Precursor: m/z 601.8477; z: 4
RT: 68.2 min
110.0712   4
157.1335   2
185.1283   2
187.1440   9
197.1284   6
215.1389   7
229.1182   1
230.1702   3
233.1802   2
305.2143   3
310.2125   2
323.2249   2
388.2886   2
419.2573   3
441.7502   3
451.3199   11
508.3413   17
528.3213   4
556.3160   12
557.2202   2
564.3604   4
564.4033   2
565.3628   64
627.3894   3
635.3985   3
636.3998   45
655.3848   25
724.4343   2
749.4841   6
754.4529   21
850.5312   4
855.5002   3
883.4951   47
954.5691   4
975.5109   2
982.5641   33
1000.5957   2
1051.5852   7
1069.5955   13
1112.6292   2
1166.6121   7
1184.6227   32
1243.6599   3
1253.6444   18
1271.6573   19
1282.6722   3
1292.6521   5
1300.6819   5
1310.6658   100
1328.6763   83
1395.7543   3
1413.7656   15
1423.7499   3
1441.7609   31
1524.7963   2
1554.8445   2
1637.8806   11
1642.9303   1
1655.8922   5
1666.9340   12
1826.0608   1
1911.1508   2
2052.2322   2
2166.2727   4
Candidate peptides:
#1 [TMTpro]-NHVVEVSDSGLITIAGGK[TMTpro] - 99%
Theoretical neutral mass: 2403.3619 Da
Precursor error: -0.1 ppm
Explained intensity: 91%
Protein match: Glycerol-3-phosphate dehydrogenase, mitochondrial (Gpd2, P35571)
Residues: 419-436
Protein's organism: Rattus norvegicus
Order taken from the database: none
Fragment annotation:
| m/z | ion |
|---|---|
| 110.07 | immonium H |
| 157.13 | internal IA-CO |
| 185.13 | internal IA |
| 187.14 | internal IT-CO |
| 197.13 | internal IT-H2O |
| 215.14 | internal IT |
| 229.12 | internal VE |
| 305.21 | whole tag |
| 419.26 | b1 |
| 451.32 | y1 |
| 508.34 | y2 |
| 528.32 | a2 |
| 556.32 | b2 |
| 565.36 | y3 |
| 627.39 | a3 |
| 636.40 | y4 |
| 655.38 | b3 |
| 749.48 | y5 |
| 754.45 | b4 |
| 850.53 | y6 |
| 855.50 | a5 |
| 883.50 | b5 |
| 954.57 | a6 |
| 982.56 | b6 |
| 1051.59 | b7-H2O |
| 1069.60 | b7 |
| 1166.61 | b8-H2O |
| 1184.62 | b8 |
| 1243.66 | a9 |
| 1253.64 | b9-H2O |
| 1271.66 | b9 |
| 1300.68 | a10 |
| 1310.67 | b10-H2O |
| 1328.68 | b10 |
| 1413.77 | a11 |
| 1423.75 | b11-H2O |
| 1441.76 | b11 |
| 1554.84 | b12 |
| 1637.88 | b13-H2O |
| 1655.89 | b13 |

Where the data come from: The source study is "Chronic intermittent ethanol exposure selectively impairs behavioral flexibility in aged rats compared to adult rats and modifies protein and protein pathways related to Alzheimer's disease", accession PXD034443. organism=Rattus norvegicus. Conditions of this sample: material: hippocampus; time: aged (70 weeks old at start); tmt mix: ethanol gavage and water gavage rats; fraction: 4. Cleavage enzyme: trypsin. The peptides were measured on Q Exactive HF.